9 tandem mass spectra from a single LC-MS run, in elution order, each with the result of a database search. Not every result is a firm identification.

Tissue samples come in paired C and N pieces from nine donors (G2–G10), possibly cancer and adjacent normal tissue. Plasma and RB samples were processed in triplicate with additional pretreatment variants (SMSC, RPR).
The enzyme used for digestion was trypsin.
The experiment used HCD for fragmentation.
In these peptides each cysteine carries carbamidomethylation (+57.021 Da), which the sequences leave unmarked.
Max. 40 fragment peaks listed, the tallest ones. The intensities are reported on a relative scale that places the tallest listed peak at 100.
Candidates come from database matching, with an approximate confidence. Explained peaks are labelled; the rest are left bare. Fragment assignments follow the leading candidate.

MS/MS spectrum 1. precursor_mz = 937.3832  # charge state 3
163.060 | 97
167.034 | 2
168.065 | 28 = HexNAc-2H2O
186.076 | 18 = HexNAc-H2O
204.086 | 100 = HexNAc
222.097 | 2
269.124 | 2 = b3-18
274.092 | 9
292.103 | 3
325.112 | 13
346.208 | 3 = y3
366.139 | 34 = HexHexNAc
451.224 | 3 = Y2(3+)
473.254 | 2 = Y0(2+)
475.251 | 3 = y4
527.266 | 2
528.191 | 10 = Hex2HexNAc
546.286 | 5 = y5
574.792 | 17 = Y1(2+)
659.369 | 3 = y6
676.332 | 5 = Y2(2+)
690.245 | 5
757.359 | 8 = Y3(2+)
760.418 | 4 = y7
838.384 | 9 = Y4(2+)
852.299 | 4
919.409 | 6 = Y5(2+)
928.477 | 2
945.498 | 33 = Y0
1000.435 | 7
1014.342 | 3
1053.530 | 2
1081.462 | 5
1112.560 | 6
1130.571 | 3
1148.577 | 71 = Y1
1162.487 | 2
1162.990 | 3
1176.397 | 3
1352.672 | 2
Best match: NATLAEQAK with an N-glycan of about 1865 Da, composition not settled - very likely, 90%

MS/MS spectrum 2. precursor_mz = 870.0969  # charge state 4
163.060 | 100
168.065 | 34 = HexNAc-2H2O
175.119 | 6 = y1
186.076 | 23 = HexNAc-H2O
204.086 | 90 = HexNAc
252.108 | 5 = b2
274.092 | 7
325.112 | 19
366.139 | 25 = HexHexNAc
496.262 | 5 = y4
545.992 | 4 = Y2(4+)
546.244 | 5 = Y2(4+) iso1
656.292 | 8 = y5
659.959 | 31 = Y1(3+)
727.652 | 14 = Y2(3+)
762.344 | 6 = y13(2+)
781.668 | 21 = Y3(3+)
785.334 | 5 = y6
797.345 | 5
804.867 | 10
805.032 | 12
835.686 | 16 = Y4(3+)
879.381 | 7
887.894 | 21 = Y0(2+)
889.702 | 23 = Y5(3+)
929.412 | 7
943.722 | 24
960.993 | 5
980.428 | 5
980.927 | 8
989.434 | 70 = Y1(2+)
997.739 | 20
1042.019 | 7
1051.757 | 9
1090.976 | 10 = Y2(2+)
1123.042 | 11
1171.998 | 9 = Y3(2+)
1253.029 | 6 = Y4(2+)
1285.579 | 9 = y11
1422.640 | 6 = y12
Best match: NHTHGACLVECPSHR carrying about 1703 Da of N-glycan of unsettled composition - very likely, 90%

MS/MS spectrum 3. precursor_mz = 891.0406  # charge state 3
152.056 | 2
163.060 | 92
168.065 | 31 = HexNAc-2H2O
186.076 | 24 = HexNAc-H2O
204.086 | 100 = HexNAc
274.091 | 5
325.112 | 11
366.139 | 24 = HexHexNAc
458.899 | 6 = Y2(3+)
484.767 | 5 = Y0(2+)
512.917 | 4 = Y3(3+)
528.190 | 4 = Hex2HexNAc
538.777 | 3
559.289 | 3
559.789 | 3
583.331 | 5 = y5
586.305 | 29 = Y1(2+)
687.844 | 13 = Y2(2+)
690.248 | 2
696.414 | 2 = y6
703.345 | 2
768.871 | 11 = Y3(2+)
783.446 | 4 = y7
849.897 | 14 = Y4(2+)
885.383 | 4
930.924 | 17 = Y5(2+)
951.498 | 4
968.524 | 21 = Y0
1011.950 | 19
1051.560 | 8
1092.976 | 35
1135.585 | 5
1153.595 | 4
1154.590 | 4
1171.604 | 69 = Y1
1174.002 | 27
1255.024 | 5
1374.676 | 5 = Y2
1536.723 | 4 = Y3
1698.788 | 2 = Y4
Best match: NASIGLHTR with an N-glycan of about 1703 Da, composition not settled - very likely, 90%

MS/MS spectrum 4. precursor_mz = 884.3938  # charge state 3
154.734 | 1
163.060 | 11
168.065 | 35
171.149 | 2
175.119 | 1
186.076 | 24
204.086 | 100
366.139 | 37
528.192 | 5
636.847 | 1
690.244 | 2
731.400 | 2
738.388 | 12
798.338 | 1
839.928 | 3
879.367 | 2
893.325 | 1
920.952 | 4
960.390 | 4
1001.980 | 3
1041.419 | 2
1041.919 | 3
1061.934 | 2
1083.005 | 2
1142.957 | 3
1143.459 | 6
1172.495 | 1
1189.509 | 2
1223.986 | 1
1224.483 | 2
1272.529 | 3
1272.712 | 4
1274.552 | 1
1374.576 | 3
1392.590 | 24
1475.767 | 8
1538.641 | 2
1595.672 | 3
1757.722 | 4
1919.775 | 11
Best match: no confident match

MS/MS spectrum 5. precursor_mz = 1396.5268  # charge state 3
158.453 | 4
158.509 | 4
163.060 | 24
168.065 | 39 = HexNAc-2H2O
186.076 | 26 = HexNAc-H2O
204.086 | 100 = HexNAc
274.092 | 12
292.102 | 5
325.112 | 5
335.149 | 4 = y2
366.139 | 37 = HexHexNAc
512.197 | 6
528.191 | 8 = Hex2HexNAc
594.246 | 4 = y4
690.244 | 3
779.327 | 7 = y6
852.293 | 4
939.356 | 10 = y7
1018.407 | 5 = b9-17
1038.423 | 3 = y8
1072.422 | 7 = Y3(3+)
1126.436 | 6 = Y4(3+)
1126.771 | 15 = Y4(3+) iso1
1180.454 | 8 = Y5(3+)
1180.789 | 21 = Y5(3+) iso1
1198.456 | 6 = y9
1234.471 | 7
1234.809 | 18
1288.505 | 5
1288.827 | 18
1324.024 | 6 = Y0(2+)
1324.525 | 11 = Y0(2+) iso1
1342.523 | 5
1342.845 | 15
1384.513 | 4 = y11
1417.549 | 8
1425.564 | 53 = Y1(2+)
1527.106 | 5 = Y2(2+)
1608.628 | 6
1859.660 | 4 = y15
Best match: KENSSEICSNNGECVCGQCVCR plus an N-glycan near 1541 Da; its composition is open - very likely, 90%

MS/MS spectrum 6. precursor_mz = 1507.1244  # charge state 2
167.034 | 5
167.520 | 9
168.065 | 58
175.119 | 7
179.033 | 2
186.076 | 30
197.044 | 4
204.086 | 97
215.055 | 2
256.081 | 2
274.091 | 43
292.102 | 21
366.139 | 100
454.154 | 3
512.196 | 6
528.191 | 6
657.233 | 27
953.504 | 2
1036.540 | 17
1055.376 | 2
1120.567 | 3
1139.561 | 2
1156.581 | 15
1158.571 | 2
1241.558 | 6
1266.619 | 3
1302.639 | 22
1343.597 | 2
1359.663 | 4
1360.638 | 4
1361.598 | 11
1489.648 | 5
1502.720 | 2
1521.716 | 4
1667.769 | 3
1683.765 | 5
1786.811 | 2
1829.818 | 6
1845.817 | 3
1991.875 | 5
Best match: unassigned

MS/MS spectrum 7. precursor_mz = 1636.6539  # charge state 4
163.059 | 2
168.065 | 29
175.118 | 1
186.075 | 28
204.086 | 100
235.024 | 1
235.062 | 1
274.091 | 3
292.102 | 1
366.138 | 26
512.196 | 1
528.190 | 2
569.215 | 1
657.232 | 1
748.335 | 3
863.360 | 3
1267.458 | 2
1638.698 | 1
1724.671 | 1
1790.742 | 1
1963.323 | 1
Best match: none found

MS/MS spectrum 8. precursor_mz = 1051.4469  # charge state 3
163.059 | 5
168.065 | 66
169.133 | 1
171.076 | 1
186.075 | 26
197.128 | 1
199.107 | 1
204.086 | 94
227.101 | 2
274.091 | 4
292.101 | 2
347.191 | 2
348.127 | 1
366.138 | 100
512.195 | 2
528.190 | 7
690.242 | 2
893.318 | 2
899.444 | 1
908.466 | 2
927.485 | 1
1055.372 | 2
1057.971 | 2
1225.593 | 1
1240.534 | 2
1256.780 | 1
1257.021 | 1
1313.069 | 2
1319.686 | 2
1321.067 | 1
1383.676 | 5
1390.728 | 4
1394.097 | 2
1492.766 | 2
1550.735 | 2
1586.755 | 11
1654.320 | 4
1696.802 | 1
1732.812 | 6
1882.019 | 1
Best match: no confident match

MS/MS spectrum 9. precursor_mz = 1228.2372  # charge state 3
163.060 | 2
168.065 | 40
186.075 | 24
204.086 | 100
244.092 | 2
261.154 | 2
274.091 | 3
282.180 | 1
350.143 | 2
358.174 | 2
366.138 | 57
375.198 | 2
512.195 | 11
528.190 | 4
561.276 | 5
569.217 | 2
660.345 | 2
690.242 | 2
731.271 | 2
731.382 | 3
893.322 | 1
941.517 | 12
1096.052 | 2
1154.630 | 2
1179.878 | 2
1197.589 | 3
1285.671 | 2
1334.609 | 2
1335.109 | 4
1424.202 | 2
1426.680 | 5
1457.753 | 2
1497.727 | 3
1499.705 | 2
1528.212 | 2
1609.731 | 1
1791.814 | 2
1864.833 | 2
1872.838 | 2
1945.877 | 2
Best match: unassigned